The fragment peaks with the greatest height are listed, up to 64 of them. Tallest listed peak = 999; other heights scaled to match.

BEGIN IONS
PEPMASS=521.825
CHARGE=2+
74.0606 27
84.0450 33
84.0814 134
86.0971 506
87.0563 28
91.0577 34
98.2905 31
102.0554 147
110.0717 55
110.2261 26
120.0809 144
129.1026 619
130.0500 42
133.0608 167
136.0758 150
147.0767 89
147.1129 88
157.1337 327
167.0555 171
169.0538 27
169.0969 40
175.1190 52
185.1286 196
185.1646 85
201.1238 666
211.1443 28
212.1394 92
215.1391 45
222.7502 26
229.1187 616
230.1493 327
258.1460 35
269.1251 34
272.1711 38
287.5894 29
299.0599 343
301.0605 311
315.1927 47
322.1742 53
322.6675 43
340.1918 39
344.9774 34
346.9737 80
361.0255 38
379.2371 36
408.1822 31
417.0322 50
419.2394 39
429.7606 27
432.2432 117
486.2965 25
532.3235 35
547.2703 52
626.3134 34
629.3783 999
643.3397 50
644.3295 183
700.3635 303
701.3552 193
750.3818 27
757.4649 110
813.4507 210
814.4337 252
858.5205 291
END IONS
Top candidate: AITKPIFPR (confidence 99%)
Chemical formula: C50H83N13O11; Calculated mass: 1041.6335 Da; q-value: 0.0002; Residues the ladder does not order: none
Peak labels: 175.1190: y1 +R; 272.1711: y2 +P; 419.2394: y3 +F; 532.3235: y4 +I; 629.3783: y5 +P; 315.1927: y5^2+; 757.4649: y6 +K; 379.2371: y6^2+; 858.5205: y7 +T; 429.7606: y7^2+; 486.2965: y8^2+ +I; 185.1286: b2 +AI; 157.1337: a2; 74.0606: imm. T; 84.0814: imm. K-NH3; 86.0971: imm. L/I; 120.0809: imm. F

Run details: Source species: Sordaria macrospora. Sample conditions: material: mycelium; medium: biomalt maize medium (BMM), liquid; time: 3 days growth; extract: anti-TagRFP-T pulldown, in-gel tryptic digest. For digestion, trypsin was used. The instrument in this experiment was Q Exactive HF. Fragments with a clear isotope pattern were recalculated as singly charged ions.